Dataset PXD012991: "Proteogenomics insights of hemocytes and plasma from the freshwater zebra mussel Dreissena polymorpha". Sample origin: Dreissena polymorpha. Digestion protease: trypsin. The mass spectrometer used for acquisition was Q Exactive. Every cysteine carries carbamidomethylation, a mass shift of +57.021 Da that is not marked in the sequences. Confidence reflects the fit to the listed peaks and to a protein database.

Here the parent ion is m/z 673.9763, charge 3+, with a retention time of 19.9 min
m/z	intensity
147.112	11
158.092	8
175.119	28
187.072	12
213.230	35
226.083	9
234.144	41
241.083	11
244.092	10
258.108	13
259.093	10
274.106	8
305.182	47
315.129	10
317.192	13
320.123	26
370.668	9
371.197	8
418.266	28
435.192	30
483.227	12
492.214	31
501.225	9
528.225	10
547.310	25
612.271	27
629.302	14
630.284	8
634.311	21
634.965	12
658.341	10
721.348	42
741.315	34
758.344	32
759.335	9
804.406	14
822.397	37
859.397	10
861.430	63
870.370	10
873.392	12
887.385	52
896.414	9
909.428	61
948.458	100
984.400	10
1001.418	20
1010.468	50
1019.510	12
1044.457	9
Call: QSRQEEENASGEQELASK
Posterior probability: 99%
Modified residues: none; Precursor error: -3.5 ppm; Explained intensity: 64%; Bonds covered: 12 of 17; From protein: Pur-alpha (DPMN_006504, A0A9D4MUA2); Observed mass: 2018.907 Da
Assigned peaks:
948.458	y9
861.430	y8
887.385	b7
305.182	y3
234.144	y2
741.315	b6-NH3
758.344	b6
492.214	b8-H2O^2
435.192	b7-H2O^2
418.266	y4
612.271	b5-NH3
547.310	y5
1001.418	b8
804.406	y7
629.302	b5
258.108	int QE
483.227	b4-NH3
187.072	int GE
1019.510	y10
241.083	int EE-H2O
147.112	y1
244.092	int EN
870.370	b7-NH3
259.093	int EE
315.129	int ENA
984.400	b8-NH3
658.341	y6-NH3
528.225	b9-NH3^2
370.668	b6-H2O^2
501.225	b8^2
226.083	int EN-H2O
Looks chimeric with: SSYTSTSTTDAAR, 2+, precursor 674.30. Ions: y1 175.119, y3 317.192, y6 634.311, y7 721.348, y8 822.397, y9 909.428, y10 1010.468